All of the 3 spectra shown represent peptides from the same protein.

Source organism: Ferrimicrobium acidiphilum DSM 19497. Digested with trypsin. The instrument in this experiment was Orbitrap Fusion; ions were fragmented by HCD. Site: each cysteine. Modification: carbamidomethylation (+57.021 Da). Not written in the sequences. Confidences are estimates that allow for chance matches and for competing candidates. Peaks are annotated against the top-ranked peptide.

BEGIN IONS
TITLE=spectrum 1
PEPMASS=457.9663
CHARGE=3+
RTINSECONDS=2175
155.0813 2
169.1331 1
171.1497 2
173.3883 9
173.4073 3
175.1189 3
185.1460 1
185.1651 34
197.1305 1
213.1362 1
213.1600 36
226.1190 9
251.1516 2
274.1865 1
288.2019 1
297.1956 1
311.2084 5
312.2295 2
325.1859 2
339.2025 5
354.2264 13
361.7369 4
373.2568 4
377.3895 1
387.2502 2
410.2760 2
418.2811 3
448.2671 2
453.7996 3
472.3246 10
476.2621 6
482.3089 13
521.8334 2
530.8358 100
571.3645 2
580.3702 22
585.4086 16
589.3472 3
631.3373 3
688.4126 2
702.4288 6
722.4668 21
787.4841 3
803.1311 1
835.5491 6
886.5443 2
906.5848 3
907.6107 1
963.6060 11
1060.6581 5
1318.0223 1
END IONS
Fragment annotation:
mz,ion
175.1189,y1+
274.1865,y2+
373.2568,y3+
472.3246,y4+
585.4086,y5+
722.4668,y6+
361.7369,y6++
835.5491,y7+
418.2811,y7++
906.5848,y8+
453.7996,y8++
963.6060,y9+
482.3089,y9++
1060.6581,y10+
530.8358,y10++
354.2264,y10+++
580.3702,y11++
387.2502,y11+++
213.1600,b2+
312.2295,b3+
787.4841,b8+
185.1651,a2+
155.0813,internal-PG
169.1331,internal-VP-CO
197.1305,internal-VP
226.1190,internal-PGA
251.1516,internal-LH
325.1859,internal-VPGA
339.2025,internal-PGAL
476.2621,internal-PGALH
589.3472,internal-PGALHL
Sequence: LVVPGALHLVVVR
Confidence in the match: 0.99
Close rivals: none in contention

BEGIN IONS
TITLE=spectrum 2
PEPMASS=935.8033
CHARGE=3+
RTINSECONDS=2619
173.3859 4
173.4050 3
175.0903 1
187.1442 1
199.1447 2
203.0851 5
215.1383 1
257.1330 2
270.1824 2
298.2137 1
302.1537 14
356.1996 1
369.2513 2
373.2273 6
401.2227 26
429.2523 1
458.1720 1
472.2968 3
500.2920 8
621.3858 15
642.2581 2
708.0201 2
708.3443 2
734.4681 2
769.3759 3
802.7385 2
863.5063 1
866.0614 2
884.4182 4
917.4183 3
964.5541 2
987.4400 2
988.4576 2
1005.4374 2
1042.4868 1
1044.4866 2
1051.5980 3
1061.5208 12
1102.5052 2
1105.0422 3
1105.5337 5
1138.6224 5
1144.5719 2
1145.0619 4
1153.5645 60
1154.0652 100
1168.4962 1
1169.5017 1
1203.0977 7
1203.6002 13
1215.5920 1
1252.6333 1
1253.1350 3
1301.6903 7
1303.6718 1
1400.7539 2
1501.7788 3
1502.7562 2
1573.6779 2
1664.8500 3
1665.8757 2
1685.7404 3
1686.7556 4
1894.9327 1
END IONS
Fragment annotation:
mz,ion
621.3858,y5+
734.4681,y6+
863.5063,y7+
964.5541,y8+
1051.5980,y9+
1138.6224,y10+
1301.6903,y11+
1400.7539,y12+
1061.5208,y19++
1105.0422,y20++
1153.5645,y21++
1203.0977,y22++
1252.6333,y23++
203.0851,b2+
302.1537,b3+
401.2227,b4+
500.2920,b5+
1145.0619,y21-NH3++
175.0903,a2+
373.2273,a4+
472.2968,a5+
199.1447,internal-VV
298.2137,internal-VVV
429.2523,internal-MVVV
458.1720,internal-PMGGD
1154.0652,y21++ isotope
1203.6002,y22++ isotope
1253.1350,y23++ isotope
Sequence: AMVVVPSPMGGDYTVYSSTQ[+0.9840]IPHVLR
Confidence in the match: 0.99
Close rivals: none in contention

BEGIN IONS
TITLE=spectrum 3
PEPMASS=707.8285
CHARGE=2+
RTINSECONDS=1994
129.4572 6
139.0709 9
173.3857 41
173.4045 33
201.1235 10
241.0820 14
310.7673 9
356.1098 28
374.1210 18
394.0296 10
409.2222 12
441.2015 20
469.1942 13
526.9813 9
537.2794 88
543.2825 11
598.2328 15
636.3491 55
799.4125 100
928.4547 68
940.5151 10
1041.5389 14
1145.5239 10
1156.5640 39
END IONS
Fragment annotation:
mz,ion
409.2222,y3+
537.2794,y5+
636.3491,y6+
799.4125,y7+
928.4547,y8+
1041.5389,y9+
1156.5640,y10+
374.1210,b3+
241.0820,b2-H2O+
356.1098,b3-H2O+
469.1942,b4-H2O+
598.2328,b5-H2O+
Sequence: EEDLEYVGASFR
Confidence in the match: 0.99
Close rivals: none in contention

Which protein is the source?
Carbon monoxide dehydrogenase large chain (cutL1, A0A0D8FW69).

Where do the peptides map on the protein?
LVVPGALHLVVVR (36-48), AMVVVPSPMGGDYTVYSSTQIPHVLR (208-233), EEDLEYVGASFR (585-596).

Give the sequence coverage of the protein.
51 of 792 residues (6%).